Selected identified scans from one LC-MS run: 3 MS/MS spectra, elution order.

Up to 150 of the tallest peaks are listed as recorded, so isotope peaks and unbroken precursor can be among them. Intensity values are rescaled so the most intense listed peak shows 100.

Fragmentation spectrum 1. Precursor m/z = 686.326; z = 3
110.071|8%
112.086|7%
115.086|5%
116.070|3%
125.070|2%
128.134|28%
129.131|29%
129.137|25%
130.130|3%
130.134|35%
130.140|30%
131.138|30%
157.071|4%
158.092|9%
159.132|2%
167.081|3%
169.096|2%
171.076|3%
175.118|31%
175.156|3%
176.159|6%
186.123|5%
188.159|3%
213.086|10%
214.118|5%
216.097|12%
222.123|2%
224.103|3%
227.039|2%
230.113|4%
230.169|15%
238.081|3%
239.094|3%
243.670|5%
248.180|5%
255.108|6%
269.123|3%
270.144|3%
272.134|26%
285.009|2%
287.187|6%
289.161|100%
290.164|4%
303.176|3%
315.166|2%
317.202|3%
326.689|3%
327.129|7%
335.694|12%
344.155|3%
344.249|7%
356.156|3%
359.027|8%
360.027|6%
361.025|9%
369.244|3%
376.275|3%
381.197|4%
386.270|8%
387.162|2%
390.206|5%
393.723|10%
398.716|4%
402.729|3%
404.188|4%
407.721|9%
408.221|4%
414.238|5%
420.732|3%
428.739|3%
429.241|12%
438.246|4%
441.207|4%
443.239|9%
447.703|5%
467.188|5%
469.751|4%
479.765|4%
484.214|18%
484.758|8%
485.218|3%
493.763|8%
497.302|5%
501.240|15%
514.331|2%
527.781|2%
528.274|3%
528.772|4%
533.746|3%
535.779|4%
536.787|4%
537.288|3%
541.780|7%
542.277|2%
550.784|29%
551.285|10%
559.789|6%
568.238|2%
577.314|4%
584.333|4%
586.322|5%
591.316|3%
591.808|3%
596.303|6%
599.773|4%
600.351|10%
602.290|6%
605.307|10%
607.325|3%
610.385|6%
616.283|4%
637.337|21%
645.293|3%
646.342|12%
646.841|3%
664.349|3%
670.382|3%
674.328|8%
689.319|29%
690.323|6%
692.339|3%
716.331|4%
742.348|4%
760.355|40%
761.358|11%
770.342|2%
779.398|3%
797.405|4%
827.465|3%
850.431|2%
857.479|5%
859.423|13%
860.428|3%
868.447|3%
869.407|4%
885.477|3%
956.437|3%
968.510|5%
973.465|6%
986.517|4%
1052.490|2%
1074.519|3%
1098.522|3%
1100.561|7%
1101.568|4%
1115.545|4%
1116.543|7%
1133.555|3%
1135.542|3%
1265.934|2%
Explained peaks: 112.086 = R-NH3 immonium; 128.134 = reporter; 129.131 = reporter; 129.137 = reporter; 130.130 = reporter; 130.134 = reporter; 130.140 = reporter; 131.138 = reporter; 158.092 = y1-NH3; 175.118 = y1; 186.123 = internal-NV-CO; 213.086 = internal-PD; 214.118 = internal-NV; 216.097 = internal-QS; 230.169 = whole tag; 272.134 = y2-NH3; 289.161 = y2; 290.164 = y2 13C; 315.166 = internal-TNV; 327.129 = internal-PDN; 335.694 = b4-H3PO4++; 386.270 = b1; 387.162 = y3-NH3; 404.188 = y3; 407.721 = b6-H3PO4++; 408.221 = b6-H3PO4++ 13C; 443.239 = b7-H3PO4++; 447.703 = b6-H2O++; 484.214 = y4-NH3; 485.218 = y4-NH3 13C; 493.763 = b8-H3PO4++; 497.302 = b2-NH3; 501.240 = y4; 514.331 = b2; 533.746 = b8-H2O++; 550.784 = b9-H3PO4++; 551.285 = b9-H3PO4++ 13C; 584.333 = b3-NH3; 599.773 = b9++; 602.290 = y5; 670.382 = b4-H3PO4; 689.319 = y6; 690.323 = y6 13C; 742.348 = y7-H2O; 760.355 = y7; 761.358 = y7 13C; 859.423 = y8; 860.428 = y8 13C; 885.477 = b7-H3PO4; 956.437 = y9-NH3; 973.465 = y9; 986.517 = b8-H3PO4; 1074.519 = y10; 1100.561 = b9-H3PO4; 1101.568 = b9-H3PO4 13C
Assignment: [TMT6plex]-RQSS[Phospho]GSATNVASTPDNR
Assignment confidence: 0.85
Other possibilities: [TMT6plex]-RQSSGS[Phospho]ATNVASTPDNR (0.05); [TMT6plex]-RQS[Phospho]SGSATNVASTPDNR (0.05)
Too few site-determining ions to place the modification firmly.
Bonds covered: 12 of 16
Taxon: Homo sapiens
Precursor neutral mass: 2055.956 Da

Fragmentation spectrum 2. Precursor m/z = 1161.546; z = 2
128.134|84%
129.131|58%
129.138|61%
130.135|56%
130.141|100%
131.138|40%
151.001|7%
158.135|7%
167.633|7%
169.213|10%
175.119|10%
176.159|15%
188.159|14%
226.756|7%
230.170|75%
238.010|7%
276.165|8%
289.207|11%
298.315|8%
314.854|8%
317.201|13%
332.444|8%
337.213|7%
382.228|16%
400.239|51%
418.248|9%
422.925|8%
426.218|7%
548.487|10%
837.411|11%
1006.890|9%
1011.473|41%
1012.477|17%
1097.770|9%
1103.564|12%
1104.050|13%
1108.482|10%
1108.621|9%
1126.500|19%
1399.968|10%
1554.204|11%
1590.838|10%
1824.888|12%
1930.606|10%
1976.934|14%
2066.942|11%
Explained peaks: 128.134 = reporter; 129.131 = reporter; 129.138 = reporter; 130.135 = reporter; 130.141 = reporter; 131.138 = reporter; 175.119 = y1; 230.170 = whole tag; 276.165 = y2; 289.207 = a1; 317.201 = b1; 400.239 = b2-H3PO4; 837.411 = y8; 1011.473 = y10; 1012.477 = y10 13C; 1108.482 = y11-H2O; 1126.500 = y11; 1824.888 = y15
Assignment: [TMT6plex]-ST[Phospho]PK[TMT6plex]EDDSSASTSQSTR
Assignment confidence: 0.90
Bonds covered: 7 of 16
Taxon: Homo sapiens
Precursor neutral mass: 2321.077 Da

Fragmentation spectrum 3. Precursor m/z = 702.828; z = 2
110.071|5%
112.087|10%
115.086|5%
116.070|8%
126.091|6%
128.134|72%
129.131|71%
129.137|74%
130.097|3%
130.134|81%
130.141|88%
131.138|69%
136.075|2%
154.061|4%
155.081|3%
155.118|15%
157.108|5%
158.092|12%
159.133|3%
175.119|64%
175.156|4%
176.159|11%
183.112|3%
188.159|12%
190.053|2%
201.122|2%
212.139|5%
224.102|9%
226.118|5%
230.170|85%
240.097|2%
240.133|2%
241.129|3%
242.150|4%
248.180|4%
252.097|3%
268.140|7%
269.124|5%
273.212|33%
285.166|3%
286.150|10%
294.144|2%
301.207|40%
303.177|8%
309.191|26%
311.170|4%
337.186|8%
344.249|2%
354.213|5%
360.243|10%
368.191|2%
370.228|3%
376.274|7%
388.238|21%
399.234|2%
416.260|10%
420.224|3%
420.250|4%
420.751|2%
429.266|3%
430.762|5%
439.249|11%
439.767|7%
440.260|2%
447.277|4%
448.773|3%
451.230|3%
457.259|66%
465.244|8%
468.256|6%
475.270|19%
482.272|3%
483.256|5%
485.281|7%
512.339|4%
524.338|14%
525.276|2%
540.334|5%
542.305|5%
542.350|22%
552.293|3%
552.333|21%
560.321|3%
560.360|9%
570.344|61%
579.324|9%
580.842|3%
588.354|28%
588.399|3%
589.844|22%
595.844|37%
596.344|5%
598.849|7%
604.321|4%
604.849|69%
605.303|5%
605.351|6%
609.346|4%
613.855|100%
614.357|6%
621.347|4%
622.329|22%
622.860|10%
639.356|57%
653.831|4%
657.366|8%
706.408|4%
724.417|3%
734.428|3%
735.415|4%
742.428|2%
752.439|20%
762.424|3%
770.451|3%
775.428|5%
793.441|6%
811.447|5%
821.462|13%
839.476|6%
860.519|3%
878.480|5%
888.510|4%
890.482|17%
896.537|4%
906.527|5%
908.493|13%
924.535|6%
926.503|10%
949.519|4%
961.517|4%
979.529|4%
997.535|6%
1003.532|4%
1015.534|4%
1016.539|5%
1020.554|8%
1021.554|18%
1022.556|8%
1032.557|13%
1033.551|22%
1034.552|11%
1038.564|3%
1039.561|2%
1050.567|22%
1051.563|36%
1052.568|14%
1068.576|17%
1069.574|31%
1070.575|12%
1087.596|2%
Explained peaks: 112.087 = R-NH3 immonium; 128.134 = reporter; 129.131 = reporter; 129.137 = reporter; 130.134 = reporter; 130.141 = reporter; 131.138 = reporter; 157.108 = y1-H2O; 158.092 = y1-NH3; 175.119 = y1; 230.170 = whole tag; 273.212 = a1; 285.166 = y2-H2O; 286.150 = y2-NH3; 301.207 = b1; 303.177 = y2; 360.243 = a2; 370.228 = b2-H2O; 388.238 = b2; 399.234 = y3-NH3; 416.260 = y3; 457.259 = b3-H3PO4; 485.281 = y4-H3PO4; 542.305 = y5-H3PO4; 570.344 = b4-H3PO4; 639.356 = y6-H3PO4; 724.417 = b6-H3PO4; 752.439 = y7-H3PO4
Assignment: [TMT6plex]-ASS[Phospho]LPGS[Phospho]LQR
Assignment confidence: 0.95
Bonds covered: 5 of 9
Taxon: Homo sapiens
Precursor neutral mass: 1403.641 Da

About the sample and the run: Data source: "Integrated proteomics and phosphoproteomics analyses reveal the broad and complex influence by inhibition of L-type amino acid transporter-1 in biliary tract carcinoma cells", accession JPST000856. The sample was sourced from Homo sapiens. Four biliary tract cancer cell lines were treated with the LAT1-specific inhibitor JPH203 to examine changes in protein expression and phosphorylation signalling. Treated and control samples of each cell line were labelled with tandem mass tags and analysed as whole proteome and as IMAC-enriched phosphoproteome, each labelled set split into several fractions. Peptides were produced with trypsin as the protease. Run on Q Exactive.